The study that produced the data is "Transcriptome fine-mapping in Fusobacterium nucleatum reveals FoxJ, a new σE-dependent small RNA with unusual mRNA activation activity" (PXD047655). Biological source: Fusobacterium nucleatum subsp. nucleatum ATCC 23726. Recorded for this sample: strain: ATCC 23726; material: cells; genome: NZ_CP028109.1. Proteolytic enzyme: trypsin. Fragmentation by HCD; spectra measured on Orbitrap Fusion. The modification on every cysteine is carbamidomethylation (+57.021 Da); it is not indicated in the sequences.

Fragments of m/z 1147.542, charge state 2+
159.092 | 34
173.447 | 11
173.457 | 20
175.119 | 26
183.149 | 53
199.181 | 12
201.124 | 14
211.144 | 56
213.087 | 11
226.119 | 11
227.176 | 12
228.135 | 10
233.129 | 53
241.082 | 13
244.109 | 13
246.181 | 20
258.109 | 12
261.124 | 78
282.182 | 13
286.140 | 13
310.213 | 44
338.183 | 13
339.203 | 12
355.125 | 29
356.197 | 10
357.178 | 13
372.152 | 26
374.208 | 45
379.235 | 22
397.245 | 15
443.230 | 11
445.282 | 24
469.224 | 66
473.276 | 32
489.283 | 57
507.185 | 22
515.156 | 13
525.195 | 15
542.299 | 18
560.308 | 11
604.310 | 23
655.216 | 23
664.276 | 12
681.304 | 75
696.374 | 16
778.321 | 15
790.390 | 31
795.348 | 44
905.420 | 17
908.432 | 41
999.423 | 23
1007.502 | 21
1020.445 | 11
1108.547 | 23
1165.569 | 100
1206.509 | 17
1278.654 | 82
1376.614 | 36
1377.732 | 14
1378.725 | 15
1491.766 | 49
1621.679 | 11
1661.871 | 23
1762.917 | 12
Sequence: QENCTGINVLGTVLNPDMYR
Confidence in the match: high, 90%
Backbone bonds with an ion: 16 of 19; Organism: Fusobacterium nucleatum; Observed mass: 2293.069 Da; Order not fixed by the main ion series: Q1-E2, G6-I7, P16-D17
Marked peaks: 175.119 = y1+ +R; 338.183 = y2+ +Y; 469.224 = y3+ +M; 681.304 = y5+ +PD; 795.348 = y6+ +N; 908.432 = y7+ +L; 1007.502 = y8+ +V; 1108.547 = y9+ +T; 1165.569 = y10+ +G; 1278.654 = y11+ +L; 1377.732 = y12+ +V; 1491.766 = y13+ +N; 1661.871 = y15+ +GI; 1762.917 = y16+ +T; 258.109 = b2+ +QE; 372.152 = b3+ +N; 664.276 = y5-NH3+; 778.321 = y6-NH3+; 241.082 = b2-NH3+; 355.125 = b3-NH3+; 515.156 = b4-NH3+; 999.423 = b9-NH3+; 201.124 = internal-TV; 213.087 = internal-PD; 228.135 = internal-IN; 1378.725 = y12+ M+1
Probably co-isolated: YPIVSIEDGLGEDDWDGWVK, charge 2, m/z 1147.04; its peaks: 246.181 = y2+; 261.124 = b2+; 374.208 = b3+; 473.276 = b4+; 489.283 = y4+; 560.308 = b5+; 604.310 = y5+; 790.390 = y6+; 905.420 = y7+; 1020.445 = y8+; 1206.509 = y10+; 1376.614 = y12+